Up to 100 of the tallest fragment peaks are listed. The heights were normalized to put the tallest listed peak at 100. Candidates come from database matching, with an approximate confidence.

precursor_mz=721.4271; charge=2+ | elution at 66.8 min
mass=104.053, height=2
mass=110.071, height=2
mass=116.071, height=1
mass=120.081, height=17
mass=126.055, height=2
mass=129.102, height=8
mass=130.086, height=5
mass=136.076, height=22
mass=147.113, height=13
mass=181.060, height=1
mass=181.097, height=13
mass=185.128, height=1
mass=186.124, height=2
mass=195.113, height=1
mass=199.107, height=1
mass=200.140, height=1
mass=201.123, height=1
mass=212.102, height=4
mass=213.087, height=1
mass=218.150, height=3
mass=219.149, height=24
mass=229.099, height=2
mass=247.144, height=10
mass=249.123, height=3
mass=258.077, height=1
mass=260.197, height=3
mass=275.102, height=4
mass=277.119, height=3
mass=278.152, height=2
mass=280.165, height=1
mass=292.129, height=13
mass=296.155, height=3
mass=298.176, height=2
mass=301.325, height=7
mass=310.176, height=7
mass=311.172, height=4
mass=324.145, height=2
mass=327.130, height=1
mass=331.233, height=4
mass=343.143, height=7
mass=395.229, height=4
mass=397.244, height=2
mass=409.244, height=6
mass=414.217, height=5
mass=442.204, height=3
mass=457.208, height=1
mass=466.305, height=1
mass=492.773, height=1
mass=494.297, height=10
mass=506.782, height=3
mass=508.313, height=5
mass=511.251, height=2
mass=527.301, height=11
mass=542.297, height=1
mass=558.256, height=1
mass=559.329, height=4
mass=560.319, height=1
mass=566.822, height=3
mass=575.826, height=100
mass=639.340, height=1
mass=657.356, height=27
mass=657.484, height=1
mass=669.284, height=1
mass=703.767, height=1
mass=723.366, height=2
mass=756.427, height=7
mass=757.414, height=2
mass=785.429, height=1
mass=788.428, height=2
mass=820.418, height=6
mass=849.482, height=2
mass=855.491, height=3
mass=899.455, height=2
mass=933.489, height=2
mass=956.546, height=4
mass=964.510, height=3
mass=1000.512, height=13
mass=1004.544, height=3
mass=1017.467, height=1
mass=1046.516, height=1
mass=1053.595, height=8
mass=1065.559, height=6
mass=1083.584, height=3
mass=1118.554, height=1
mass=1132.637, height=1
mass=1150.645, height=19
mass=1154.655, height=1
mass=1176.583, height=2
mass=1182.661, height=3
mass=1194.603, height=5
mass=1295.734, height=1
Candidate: GSSLRNAVNLAVLK
Reliability: probable, 90%
Also possible: n/a
PTMs: none | Precursor mass error: -1.1 ppm | Intensity explained: 10% | Bonds covered: 6 of 13 | Source protein: Glutamate receptor B (Q9QXM4) | Position in protein: 23-36 | Precursor neutral mass: 1440.840 Da | Order taken from the database: G1-V8
Ion assignments: 129.102 (y1-H2O) | 130.086 (y1-NH3) | 147.113 (y1) | 260.197 (y2) | 506.782 (b10 2+) | 542.297 (b11 2+) | 785.429 (b8) | 899.455 (b9) | 1065.559 (b11-H2O) | 1083.584 (b11) | 1182.661 (b12) | 1295.734 (b13)
Apparently also in the isolation window: VFETDNNIVVYK (2+, m/z 720.87): 247.144 (b2) | 310.176 (y2) | 409.244 (y3) | 508.313 (y4) | 849.482 (y7) | 964.510 (y8) | 1194.603 (y10)

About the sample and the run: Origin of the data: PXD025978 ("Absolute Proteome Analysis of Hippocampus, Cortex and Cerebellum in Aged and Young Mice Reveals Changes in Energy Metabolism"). The sample was prepared from Mus musculus. The proteins had been digested by trypsin. The mass spectrometer used was Q Exactive HF, with HCD as the fragmentation method.